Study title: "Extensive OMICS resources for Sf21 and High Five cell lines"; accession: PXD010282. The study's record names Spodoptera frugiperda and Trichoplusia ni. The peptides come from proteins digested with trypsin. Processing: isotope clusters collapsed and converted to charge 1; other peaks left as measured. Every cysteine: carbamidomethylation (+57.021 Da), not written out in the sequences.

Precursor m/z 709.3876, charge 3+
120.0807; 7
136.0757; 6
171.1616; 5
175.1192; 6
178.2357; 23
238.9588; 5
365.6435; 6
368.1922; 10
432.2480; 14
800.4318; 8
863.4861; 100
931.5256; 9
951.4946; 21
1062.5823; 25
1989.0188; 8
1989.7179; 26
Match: AAGPAAAAALDALGAAPAAALGHAR
Conf.: weak
Observed mass: 2125.141 Da
Peak labels: y_9 at 863.4861, y_12 at 1062.5823, b_12 at 951.4946, y_9++ at 432.2480, b_5 at 368.1922, y_18-NH3++ at 800.4318, y_1 at 175.1192